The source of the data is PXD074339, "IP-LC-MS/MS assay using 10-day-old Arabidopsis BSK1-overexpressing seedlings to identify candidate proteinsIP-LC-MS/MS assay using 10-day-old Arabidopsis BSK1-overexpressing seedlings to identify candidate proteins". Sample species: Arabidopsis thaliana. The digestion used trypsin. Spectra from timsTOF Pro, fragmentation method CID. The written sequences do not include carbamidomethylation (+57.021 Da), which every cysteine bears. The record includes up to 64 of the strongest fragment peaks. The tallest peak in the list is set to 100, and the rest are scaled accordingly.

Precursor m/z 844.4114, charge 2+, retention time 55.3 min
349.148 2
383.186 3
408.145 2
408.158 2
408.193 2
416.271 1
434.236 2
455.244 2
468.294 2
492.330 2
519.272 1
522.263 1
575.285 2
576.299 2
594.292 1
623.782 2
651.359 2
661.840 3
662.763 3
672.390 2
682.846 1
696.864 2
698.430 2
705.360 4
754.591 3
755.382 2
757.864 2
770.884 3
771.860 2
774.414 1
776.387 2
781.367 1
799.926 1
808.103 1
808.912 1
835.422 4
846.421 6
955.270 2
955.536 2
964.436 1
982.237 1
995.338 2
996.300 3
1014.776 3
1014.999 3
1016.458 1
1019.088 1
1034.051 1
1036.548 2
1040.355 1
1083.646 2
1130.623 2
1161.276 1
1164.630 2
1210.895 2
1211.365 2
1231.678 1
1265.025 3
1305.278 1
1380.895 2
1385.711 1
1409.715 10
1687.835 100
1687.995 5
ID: FMSTSVGDRVSITCK (fairly high, 90%)
Formula: C70H118N20O24S2
Calculated monoisotopic mass: 1686.8069 Da
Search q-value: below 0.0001
Order not fixed by the main ion series: T4-I12, T13-K15
Peak annotations: 408.19 (y3) | 661.84 (y12(2+)) | 705.36 (y13(2+)) | 770.88 (y14(2+)) | 1409.72 (y13) | 1687.84 (p)